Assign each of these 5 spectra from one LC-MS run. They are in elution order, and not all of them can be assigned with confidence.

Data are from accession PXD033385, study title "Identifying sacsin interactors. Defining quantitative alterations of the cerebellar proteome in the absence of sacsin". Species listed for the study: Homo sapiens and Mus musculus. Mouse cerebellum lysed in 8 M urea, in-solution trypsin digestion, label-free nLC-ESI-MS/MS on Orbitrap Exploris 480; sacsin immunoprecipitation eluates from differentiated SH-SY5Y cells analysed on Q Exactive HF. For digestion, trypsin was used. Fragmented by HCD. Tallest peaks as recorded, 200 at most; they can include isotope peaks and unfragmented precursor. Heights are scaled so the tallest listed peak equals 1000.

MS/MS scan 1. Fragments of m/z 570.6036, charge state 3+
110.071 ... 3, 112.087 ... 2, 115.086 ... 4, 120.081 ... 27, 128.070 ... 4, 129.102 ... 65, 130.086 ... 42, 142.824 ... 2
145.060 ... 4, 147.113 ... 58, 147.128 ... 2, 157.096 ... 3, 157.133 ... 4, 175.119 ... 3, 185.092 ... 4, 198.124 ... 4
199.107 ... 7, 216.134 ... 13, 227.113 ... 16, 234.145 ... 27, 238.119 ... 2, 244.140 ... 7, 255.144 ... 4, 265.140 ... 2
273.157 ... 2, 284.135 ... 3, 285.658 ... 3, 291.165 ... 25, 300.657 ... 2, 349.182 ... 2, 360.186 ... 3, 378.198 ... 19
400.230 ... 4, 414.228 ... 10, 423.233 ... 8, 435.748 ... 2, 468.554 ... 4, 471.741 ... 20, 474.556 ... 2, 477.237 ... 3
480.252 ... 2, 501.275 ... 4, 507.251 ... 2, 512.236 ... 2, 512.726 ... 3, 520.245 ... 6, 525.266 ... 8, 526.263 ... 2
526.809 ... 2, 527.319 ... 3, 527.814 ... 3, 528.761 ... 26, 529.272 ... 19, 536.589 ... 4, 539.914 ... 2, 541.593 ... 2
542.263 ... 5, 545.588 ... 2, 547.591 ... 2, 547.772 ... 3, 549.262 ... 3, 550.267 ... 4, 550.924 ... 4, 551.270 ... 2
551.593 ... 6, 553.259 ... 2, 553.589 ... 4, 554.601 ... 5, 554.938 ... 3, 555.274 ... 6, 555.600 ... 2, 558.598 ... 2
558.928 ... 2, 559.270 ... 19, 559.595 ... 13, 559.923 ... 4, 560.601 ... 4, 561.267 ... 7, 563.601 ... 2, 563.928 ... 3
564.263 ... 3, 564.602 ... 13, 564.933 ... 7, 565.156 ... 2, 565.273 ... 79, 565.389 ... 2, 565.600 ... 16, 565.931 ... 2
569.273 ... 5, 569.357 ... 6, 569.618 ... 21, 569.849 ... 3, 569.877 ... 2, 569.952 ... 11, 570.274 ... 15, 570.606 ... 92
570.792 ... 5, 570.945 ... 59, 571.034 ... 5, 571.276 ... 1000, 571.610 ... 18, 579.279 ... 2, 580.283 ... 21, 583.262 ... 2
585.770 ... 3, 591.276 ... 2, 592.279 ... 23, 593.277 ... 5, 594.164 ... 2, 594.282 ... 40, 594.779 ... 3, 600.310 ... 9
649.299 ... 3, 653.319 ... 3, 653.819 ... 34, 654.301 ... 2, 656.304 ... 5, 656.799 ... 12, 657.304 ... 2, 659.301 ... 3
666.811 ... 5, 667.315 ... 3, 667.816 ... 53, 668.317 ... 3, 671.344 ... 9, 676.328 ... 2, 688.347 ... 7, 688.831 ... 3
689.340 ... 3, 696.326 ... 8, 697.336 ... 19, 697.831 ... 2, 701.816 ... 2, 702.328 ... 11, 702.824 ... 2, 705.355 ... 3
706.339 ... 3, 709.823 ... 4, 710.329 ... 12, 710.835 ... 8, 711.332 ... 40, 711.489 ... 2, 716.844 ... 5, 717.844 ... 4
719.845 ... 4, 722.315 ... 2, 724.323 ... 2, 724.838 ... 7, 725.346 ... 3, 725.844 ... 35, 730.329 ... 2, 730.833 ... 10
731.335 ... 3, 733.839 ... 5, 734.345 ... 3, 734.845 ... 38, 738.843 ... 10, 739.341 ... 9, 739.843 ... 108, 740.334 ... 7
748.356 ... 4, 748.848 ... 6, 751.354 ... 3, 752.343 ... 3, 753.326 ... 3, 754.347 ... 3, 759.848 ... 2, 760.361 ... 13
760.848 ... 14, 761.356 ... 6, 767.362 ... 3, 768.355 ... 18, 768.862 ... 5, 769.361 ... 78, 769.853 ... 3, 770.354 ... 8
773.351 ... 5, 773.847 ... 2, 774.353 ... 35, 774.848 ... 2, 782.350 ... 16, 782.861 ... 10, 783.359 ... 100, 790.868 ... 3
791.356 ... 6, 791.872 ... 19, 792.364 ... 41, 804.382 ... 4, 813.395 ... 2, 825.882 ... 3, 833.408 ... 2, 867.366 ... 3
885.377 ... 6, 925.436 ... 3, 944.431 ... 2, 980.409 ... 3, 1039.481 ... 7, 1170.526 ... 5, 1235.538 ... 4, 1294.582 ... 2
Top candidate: SRGVEAARD(-18.01)NM(+15.99)FSGSK [0.20]; alternatively SRGVEAARDNM(+15.99)FS(-18.01)GSK [0.10]
Interpreted peaks for the leading candidate: 147.113: y1 +K, 234.145: y2 +S, 291.165: y3 +G, 378.198: y4 +S, 525.266: y5 +F, 591.276: y11^2, 733.839: y14^2 +GVE, 541.593: y15^3 +R, 244.140: b2 +SR, 400.230: b4 +GV, 529.272: b5 +E, 265.140: b5^2, 600.310: b6 +A, 300.657: b6^2, 671.344: b7 +A, 414.228: b8^2 +R, 666.811: b12^2, 710.329: b13^2 +S, 738.843: b14^2 +G, 782.350: b15^2 +S, 129.102: y1-H2O, 130.086: y1-NH3, 216.134: y2-H2O, 273.157: y3-H2O, 360.186: y4-H2O, 507.251: y5-H2O, 559.270: y11-CH4SO^2, 696.326: y13-H2O^2, 724.838: y14-H2O^2, 227.113: b2-NH3, 284.135: b3-NH3, 701.816: b13-NH3^2, 730.329: b14-NH3^2, 773.351: b15-H2O^2, 501.275: a5, 564.602: parent-H2O^3, 570.606: parent^3, 112.087: immonium R-NH3, 120.081: immonium F, 564.933: parent-H2O^3 M+1, 570.945: parent^3 M+1, 667.315: b12^2 M+1, 710.835: b13^2 M+1, 725.346: y14-H2O^2 M+1, 734.345: y14^2 M+1, 739.341: b14^2 M+1, 773.847: b15-H2O^2 M+1

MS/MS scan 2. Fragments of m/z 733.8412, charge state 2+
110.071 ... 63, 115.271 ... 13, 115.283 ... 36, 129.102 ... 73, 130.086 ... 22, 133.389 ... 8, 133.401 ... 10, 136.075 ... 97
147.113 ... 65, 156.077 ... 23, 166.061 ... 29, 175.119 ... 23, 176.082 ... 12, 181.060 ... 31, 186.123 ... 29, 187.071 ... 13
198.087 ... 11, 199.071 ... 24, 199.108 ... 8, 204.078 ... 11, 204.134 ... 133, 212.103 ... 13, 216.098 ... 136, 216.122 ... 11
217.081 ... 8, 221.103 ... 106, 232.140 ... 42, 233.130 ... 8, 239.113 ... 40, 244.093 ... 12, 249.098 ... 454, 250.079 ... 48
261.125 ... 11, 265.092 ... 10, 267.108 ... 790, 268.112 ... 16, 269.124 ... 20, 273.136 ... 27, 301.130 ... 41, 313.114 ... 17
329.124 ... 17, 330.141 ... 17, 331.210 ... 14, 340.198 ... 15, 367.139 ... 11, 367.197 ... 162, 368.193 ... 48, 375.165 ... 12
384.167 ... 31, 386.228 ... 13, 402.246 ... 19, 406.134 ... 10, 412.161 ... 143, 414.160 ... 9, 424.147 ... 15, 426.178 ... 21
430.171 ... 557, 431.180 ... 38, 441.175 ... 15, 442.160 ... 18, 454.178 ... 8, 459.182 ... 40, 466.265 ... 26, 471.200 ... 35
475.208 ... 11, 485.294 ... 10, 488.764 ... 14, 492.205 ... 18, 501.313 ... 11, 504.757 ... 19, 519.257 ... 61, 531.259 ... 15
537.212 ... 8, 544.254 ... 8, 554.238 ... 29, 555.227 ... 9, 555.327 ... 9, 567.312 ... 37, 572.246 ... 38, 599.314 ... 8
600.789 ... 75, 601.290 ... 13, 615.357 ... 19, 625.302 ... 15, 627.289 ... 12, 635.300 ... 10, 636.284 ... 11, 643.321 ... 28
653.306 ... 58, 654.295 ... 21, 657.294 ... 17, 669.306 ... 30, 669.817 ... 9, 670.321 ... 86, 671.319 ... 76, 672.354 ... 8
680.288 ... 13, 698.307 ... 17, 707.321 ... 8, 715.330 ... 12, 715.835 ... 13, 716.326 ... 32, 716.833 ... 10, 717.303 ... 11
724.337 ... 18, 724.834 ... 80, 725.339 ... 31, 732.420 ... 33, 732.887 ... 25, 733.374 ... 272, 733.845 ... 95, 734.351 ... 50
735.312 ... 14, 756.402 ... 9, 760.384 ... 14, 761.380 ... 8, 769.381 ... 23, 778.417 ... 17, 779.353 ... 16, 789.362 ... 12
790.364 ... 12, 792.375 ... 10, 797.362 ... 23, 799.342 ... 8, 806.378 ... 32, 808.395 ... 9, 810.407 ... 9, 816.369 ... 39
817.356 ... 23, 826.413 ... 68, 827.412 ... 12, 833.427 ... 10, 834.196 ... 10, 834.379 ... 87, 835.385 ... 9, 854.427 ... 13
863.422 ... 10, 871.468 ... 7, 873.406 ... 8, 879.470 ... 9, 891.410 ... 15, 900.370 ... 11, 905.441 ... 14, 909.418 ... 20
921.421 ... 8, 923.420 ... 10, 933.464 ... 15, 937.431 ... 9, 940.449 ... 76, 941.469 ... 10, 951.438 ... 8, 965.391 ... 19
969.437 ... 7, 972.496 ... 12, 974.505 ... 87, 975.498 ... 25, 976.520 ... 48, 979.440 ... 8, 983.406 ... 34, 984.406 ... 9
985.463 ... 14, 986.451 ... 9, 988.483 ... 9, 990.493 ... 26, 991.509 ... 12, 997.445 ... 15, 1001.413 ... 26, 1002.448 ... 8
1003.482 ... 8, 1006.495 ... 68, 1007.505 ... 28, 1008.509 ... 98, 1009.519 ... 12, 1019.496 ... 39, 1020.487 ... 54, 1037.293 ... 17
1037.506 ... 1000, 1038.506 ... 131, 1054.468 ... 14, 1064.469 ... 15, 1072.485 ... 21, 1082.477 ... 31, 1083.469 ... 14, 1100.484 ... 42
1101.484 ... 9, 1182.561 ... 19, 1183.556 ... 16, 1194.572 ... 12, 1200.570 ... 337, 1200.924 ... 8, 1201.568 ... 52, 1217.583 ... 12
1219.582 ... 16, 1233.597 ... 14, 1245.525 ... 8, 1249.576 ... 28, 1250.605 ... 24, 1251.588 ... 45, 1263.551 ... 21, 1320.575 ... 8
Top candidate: EHYPNGVCTVYGK [0.99]
Interpreted peaks: 147.113: y1 +K, 204.134: y2 +G, 367.197: y3 +Y, 466.265: y4 +V, 567.312: y5 +T, 670.321: y6 +C, 826.413: y8 +GV, 940.449: y9 +N, 1037.506: y10 +P, 519.257: y10^2, 1200.570: y11 +Y, 600.789: y11^2, 267.108: b2 +EH, 430.171: b3 +Y, 797.362: b7, 900.370: b8 +C, 1001.413: b9 +T, 1100.484: b10 +V, 1263.551: b11 +Y, 1320.575: b12 +G, 129.102: y1-H2O, 130.086: y1-NH3, 186.123: y2-H2O, 808.395: y8-H2O, 923.420: y9-NH3, 1019.496: y10-H2O, 1020.487: y10-NH3, 1182.561: y11-H2O, 249.098: b2-H2O, 412.161: b3-H2O, 779.353: b7-H2O, 983.406: b9-H2O, 492.205: b9-H2O^2, 1082.477: b10-H2O, 1245.525: b11-H2O, 239.113: a2, 1072.485: a10, 724.834: parent-H2O^2, 212.103: int PN, 233.130: int YP-CO, 261.125: int YP, 269.124: int PNG, 273.136: int HY-CO, 301.130: int HY, 368.193: int PNGV, 375.165: int YPN, 471.200: int PNGVC, 572.246: int PNGVCT, 110.071: immonium H, 136.075: immonium Y, 268.112: b2 M+1, 601.290: y11^2 M+1, 671.319: y6 M+1, 725.339: parent-H2O^2 M+1, 827.412: y8 M+1, 984.406: b9-H2O M+1, 1038.506: y10 M+1, 1101.484: b10 M+1, 1183.556: y11-H2O M+1, 1201.568: y11 M+1

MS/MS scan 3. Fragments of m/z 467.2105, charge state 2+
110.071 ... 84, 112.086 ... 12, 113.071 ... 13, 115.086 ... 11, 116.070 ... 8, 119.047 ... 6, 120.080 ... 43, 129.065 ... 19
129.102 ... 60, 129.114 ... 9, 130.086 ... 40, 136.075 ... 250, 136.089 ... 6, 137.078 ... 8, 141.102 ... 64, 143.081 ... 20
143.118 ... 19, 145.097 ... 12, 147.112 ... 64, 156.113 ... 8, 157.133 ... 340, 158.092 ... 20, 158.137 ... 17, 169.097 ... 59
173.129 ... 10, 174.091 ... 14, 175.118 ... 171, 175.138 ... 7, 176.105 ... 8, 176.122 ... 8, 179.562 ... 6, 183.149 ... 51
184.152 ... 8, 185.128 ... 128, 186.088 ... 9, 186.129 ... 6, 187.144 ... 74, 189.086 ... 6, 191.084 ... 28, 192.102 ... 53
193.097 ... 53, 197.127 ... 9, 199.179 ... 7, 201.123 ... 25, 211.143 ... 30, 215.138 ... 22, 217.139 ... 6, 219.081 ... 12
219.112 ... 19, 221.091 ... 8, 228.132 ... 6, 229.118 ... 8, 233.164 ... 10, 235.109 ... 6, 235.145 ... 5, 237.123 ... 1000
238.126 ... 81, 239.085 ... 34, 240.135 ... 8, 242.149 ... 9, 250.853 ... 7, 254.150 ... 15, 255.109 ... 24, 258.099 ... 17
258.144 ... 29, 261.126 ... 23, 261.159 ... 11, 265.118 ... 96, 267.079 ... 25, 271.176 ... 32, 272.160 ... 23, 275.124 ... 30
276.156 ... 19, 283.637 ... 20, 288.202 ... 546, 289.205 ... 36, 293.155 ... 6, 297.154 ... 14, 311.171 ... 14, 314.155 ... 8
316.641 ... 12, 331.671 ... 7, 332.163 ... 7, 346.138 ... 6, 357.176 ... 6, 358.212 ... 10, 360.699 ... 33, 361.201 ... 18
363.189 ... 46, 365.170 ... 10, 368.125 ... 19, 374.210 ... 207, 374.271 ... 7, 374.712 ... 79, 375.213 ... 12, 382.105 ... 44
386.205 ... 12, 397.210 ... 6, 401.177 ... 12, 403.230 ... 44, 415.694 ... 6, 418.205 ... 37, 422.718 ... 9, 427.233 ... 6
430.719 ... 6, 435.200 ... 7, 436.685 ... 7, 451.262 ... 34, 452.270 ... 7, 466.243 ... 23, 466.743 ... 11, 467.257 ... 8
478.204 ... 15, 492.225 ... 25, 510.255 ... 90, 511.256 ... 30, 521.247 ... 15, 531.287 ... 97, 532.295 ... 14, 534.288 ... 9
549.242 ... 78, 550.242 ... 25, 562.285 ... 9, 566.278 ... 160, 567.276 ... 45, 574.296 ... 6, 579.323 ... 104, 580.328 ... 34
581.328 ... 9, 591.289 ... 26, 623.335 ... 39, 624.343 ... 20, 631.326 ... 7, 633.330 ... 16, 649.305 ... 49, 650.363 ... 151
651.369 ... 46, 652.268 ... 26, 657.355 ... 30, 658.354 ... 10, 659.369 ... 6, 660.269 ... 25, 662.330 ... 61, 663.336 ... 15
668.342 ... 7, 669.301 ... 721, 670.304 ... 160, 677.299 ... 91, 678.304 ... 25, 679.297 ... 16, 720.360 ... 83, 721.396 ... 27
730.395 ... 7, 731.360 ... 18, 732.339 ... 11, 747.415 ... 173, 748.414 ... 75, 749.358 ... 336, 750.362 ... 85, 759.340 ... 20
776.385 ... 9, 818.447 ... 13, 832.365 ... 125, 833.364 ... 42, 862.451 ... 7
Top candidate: TYCYDLR [0.99]
Interpreted peaks: 175.118: y1 +R, 288.202: y2 +L, 403.230: y3 +D, 669.301: y5 +CY, 832.365: y6 +Y, 265.118: b2 +TY, 368.125: b3 +C, 158.092: y1-NH3, 271.176: y2-NH3, 386.205: y3-NH3, 237.123: a2, 201.123: int DL-CO, 229.118: int DL, 239.085: int YC-CO, 267.079: int YC, 382.105: int CYD, 112.086: immonium R-NH3, 129.114: immonium R, 136.075: immonium Y, 137.078: immonium Y M+1, 176.122: y1 M+1, 238.126: a2 M+1, 289.205: y2 M+1, 670.304: y5 M+1, 833.364: y6 M+1

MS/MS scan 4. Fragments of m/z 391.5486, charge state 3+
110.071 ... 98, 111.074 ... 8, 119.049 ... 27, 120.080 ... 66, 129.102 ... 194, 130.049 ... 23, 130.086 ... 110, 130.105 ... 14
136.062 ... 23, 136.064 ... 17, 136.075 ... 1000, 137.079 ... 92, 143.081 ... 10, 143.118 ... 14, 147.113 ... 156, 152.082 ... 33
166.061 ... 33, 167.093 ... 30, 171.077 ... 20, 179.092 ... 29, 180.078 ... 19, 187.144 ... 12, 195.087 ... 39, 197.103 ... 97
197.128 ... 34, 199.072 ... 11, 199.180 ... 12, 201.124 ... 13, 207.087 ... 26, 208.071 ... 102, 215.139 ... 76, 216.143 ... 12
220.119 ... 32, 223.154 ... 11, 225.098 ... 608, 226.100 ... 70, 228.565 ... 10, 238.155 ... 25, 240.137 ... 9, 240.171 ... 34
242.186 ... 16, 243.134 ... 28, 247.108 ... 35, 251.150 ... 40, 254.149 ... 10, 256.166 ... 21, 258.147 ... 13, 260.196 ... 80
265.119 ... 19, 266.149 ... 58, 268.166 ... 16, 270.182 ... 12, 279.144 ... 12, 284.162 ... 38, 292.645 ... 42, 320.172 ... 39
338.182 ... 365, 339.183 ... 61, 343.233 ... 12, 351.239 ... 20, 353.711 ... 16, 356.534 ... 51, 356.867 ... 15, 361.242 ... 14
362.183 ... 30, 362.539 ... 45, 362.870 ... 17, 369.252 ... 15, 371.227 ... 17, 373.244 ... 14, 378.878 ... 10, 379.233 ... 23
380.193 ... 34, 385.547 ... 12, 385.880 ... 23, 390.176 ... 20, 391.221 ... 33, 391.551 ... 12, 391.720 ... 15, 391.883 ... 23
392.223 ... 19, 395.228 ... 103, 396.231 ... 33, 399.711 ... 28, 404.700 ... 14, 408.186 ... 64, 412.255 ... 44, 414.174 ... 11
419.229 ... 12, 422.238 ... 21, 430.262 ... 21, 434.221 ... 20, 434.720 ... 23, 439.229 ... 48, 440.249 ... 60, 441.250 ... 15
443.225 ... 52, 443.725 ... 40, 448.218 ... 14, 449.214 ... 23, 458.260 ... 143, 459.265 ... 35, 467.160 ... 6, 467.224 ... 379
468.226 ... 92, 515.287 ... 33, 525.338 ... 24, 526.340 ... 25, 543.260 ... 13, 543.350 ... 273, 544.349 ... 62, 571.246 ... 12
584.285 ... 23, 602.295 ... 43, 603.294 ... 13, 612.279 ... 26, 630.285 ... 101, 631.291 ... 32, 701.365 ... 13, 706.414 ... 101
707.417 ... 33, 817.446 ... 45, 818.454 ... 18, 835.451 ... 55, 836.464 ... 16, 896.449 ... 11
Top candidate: SHLEYLS(-18.01)TLK [0.60]; alternatively SHLEYLST(-18.01)LK [0.30]
Interpreted peaks for the leading candidate: 147.113: y1 +K, 260.196: y2 +L, 361.242: y3 +T, 430.262: y4 +S(-18.01), 543.350: y5 +L, 706.414: y6 +Y, 353.711: y6^2, 835.451: y7 +E, 362.539: y9^3 +HL, 225.098: b2 +SH, 338.182: b3 +L, 467.224: b4 +E, 630.285: b5 +Y, 129.102: y1-H2O, 130.086: y1-NH3, 242.186: y2-H2O, 343.233: y3-H2O, 412.255: y4-H2O, 525.338: y5-H2O, 817.446: y7-H2O, 207.087: b2-H2O, 320.172: b3-H2O, 449.214: b4-H2O, 612.279: b5-H2O, 448.218: b8-H2O^2, 197.103: a2, 439.229: a4, 602.295: a5, 385.547: parent-H2O^3, 143.081: int S(-18.01)T-CO, 171.077: int S(-18.01)T, 187.144: int TL-CO, 197.128: int TL-H2O, 215.139: int TL, 223.154: int HL-CO, 243.134: int LE, 251.150: int HL, 266.149: int LS(-18.01)T-H2O, 284.162: int LS(-18.01)T, 362.183: int HLE-H2O, 380.193: int HLE, 110.071: immonium H, 136.075: immonium Y, 111.074: immonium H M+1, 130.105: y1-H2O M+1, 137.079: immonium Y M+1, 216.143: int TL M+1, 226.100: b2 M+1, 339.183: b3 M+1, 362.870: y9^3 M+1, 468.226: b4 M+1, 544.349: y5 M+1, 603.294: a5 M+1, 631.291: b5 M+1, 707.417: y6 M+1, 818.454: y7-H2O M+1

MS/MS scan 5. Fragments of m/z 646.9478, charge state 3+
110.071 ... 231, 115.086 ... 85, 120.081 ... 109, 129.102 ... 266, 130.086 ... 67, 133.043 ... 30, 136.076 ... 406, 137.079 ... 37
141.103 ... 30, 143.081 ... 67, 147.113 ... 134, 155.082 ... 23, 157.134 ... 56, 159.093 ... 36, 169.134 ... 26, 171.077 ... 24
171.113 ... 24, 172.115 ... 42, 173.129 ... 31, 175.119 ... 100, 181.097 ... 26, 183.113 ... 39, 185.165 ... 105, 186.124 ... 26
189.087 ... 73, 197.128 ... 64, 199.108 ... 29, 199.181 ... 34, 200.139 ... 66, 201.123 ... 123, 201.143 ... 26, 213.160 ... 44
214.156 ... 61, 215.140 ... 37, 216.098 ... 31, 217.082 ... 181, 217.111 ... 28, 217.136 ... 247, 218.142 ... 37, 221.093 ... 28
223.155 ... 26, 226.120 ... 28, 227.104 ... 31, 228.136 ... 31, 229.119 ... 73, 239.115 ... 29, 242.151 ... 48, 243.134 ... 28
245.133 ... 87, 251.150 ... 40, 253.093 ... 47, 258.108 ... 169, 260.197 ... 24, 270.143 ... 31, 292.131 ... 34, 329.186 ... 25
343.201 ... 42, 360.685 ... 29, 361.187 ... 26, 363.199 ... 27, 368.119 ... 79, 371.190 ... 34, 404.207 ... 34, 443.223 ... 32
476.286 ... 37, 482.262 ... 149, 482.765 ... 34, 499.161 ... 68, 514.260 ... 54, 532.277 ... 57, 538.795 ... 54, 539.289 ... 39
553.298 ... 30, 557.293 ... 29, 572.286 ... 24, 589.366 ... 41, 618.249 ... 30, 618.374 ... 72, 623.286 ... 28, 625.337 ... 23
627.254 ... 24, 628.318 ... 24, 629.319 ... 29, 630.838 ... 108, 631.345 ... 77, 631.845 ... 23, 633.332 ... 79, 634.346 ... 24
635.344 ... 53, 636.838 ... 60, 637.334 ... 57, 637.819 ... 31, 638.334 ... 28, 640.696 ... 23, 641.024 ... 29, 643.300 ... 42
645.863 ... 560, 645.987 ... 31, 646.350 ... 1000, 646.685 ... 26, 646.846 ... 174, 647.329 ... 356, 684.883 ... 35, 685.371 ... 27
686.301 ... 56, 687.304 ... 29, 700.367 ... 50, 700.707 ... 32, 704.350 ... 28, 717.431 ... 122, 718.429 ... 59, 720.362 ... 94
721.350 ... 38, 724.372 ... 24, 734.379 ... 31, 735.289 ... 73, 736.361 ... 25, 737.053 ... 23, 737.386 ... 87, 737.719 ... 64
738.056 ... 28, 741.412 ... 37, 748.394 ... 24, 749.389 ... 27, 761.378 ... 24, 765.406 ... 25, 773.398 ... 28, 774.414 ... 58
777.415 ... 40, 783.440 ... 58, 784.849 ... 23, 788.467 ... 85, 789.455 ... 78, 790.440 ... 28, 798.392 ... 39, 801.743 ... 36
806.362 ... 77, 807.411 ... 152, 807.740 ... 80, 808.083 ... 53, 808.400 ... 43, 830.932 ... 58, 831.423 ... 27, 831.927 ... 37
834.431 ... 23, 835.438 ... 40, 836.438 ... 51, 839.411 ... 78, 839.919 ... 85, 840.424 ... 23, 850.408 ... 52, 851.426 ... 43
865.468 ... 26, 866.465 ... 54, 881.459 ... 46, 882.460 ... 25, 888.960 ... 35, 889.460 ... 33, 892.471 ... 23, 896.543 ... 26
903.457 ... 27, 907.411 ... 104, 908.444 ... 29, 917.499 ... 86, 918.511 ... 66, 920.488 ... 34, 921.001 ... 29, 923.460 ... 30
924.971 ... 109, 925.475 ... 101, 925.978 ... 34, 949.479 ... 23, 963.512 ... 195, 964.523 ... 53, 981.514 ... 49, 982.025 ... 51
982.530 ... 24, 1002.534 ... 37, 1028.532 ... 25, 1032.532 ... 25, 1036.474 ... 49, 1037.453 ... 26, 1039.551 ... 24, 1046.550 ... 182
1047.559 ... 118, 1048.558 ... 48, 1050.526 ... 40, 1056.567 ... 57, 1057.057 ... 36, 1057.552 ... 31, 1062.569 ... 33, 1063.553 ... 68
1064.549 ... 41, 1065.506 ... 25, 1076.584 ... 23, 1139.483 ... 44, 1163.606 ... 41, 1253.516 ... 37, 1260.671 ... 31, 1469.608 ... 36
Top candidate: AADLVSENCETYEAHMR [0.99]
Interpreted peaks: 175.119: y1 +R, 443.223: y3 +HM, 514.260: y4 +A, 643.300: y5 +E, 806.362: y6 +Y, 907.411: y7 +T, 1036.474: y8 +E, 1139.483: y9 +C, 1253.516: y10 +N, 627.254: y10^2, 1469.608: y12 +SE, 735.289: y12^2, 143.081: b2 +AA, 258.108: b3 +D, 371.190: b4 +L, 557.293: b6 +VS, 618.249: y10-H2O^2, 539.289: b6-H2O, 115.086: a2, 110.071: immonium H, 136.076: immonium Y, 137.079: immonium Y M+1